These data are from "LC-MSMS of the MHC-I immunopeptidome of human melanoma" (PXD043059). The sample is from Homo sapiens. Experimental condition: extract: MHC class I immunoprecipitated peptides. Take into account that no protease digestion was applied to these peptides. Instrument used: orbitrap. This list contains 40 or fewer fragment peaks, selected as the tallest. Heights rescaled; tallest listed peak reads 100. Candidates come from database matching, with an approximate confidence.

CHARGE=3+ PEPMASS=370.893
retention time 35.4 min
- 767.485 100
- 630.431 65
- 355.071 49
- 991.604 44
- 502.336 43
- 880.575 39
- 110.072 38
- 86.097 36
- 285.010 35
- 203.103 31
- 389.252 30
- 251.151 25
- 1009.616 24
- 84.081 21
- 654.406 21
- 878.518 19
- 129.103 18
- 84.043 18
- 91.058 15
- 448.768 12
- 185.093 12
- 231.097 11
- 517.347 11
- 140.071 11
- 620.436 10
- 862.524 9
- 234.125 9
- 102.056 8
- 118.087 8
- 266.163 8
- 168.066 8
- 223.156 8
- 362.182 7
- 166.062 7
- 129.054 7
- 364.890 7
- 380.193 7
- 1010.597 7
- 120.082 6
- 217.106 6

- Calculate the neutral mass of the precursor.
  1109.657 Da, from (m/z − 1.00728) × 3.

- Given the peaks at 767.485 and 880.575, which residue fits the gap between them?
  gap=113.090; residue=leucine or isoleucine (L/I); residue mass=113.084

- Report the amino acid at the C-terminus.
  Leucine or isoleucine, written L/I.

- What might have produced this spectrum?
  TELHKITRI
Confidence: 0.99
Competing matches: none found

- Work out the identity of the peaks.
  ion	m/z
y3	389.252
y4	502.336
y5	630.431
y6	767.485
y7	880.575
y8	1009.616
b2	231.097
y8-H2O	991.604
a2	203.103
parent-H2O^3	364.890
internal-LH-CO	223.156
internal-LH	251.151
internal-HK	266.163
internal-ELH-H2O	362.182
internal-ELH	380.193
K-NH3 immonium	84.081
L/I immonium	86.097
E immonium	102.056
H immonium	110.072

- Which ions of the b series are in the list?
  b2.

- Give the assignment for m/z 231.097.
  The identity of the m/z 231.097 peak is b2: the first 2 residues (TE), charge 1+.

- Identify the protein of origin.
  ADP-ribosylation factor-like protein 4A (ARL4A, P40617), residues 113 to 121.

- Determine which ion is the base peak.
  mz=767.485; ion=y6; description=the last 6 residues (HKITRI), charge 1+